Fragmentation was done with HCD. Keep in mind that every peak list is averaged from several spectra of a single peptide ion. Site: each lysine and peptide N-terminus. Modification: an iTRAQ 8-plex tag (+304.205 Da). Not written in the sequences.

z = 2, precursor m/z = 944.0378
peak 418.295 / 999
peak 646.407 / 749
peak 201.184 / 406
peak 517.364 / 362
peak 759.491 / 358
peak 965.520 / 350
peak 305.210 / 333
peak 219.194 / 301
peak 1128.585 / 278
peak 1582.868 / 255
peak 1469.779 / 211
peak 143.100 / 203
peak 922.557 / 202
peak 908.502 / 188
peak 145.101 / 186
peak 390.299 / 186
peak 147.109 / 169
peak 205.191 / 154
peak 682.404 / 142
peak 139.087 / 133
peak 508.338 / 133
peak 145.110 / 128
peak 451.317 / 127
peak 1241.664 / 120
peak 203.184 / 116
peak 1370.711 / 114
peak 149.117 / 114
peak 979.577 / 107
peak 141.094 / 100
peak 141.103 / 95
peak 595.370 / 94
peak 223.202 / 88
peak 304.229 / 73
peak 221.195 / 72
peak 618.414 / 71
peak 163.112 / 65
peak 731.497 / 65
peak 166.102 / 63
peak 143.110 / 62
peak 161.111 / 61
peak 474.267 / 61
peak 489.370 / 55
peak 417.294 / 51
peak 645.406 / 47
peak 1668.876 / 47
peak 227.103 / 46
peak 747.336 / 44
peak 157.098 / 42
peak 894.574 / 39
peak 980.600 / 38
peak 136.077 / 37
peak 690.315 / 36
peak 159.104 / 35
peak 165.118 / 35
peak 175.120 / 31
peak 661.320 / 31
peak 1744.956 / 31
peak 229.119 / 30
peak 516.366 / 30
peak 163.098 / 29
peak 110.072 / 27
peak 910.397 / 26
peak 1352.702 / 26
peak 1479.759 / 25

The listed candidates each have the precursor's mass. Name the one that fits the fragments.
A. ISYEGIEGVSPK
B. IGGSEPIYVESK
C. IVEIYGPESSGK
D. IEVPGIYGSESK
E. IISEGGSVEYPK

Answer: C

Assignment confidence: 99%
Fragment ions:
y1: 451.32
y2: 508.34
y3: 595.37
y4: 682.40
y6: 908.50
y7: 965.52
y8: 1128.59
y9: 1241.66
y10: 1370.71
y11: 1469.78
b1: 418.30
b2: 517.36
b3: 646.41
b4: 759.49
b5: 922.56
b6: 979.58
y10-H2O: 1352.70
a1: 390.30
a2: 489.37
a3: 618.41
a4: 731.50
internal PE: 227.10
internal VE: 229.12
Imm-Y: 136.08
intact tag: 305.21